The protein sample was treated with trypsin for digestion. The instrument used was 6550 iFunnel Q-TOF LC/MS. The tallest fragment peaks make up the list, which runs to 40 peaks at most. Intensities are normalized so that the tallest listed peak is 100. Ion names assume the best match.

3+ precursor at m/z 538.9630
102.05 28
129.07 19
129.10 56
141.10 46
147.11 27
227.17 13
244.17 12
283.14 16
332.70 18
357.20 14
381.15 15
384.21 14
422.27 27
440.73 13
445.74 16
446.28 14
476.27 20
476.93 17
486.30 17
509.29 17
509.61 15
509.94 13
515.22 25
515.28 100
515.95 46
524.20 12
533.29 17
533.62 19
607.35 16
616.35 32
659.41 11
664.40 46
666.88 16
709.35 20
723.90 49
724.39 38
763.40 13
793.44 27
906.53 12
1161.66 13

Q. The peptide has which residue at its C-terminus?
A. Lysine, written K.

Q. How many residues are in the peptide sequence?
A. Number of residues: 14.

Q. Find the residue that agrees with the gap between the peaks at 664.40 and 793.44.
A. Between the peaks lies a gap of 129.04, matching glutamate (E), for which the residue mass is 129.04.

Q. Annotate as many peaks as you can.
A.
  515.28 y13³⁺
  129.10 y1-H2O
  723.90 y12²⁺
  664.40 y5
  141.10 a2
  616.35 y10²⁺
  102.05 imm E
  793.44 y6
  422.27 y3
  147.11 y1
  709.35 b7
  332.70 y5²⁺
  607.35 y10-H2O²⁺
  283.14 b3
  666.88 y11²⁺
  906.53 y7

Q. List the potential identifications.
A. APNTPDILEIEFKK, probability 99%